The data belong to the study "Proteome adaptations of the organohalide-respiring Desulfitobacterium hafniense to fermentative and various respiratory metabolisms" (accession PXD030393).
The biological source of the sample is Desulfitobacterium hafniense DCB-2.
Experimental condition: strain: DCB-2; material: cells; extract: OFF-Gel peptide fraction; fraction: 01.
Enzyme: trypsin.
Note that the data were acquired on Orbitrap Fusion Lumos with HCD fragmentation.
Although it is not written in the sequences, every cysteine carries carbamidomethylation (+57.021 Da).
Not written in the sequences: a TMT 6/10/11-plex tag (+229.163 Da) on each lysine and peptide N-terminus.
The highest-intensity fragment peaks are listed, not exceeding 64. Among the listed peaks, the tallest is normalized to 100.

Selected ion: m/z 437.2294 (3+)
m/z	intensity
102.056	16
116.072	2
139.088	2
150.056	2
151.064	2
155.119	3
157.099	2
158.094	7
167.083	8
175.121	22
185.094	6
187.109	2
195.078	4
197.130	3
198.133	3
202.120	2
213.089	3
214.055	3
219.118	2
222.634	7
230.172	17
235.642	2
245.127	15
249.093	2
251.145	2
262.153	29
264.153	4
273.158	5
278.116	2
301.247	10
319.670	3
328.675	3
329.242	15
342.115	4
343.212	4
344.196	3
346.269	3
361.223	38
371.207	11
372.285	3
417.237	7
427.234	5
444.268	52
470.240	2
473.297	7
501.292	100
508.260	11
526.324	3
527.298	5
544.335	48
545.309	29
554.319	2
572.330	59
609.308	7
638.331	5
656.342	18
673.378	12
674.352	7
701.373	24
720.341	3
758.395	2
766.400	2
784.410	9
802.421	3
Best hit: VDGAETM(+15.99)VSR
Confidence: 99%
Theoretical neutral mass: 1308.6547 Da; Share of listed intensity explained: 80%; Cleavages seen: 9 of 9; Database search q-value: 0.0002; Protein match: Glycolate oxidase iron-sulfur subunit (Dhaf_4384, B8FVI7); Position in protein: 29-38; Organism: Desulfitobacterium hafniense; Precursor neutral mass: 1308.666 Da
Assignments:
175.121 y1+
262.153 y2+
361.223 y3+
508.260 y4+
609.308 y5+
329.242 b1+
444.268 b2+
501.292 b3+
572.330 b4+
701.373 b5+
802.421 b6+
158.094 y1-NH3+
245.127 y2-NH3+
343.212 y3-H2O+
344.196 y3-NH3+
545.309 y5-CH4SO+
674.352 y6-CH4SO+
720.341 y6-H2O+
554.319 b4-H2O+
784.410 b6-H2O+
301.247 a1+
473.297 a3+
544.335 a4+
673.378 a5+
187.109 internal VS
249.093 internal TM(+15.99)
102.056 Imm-E
230.172 whole tag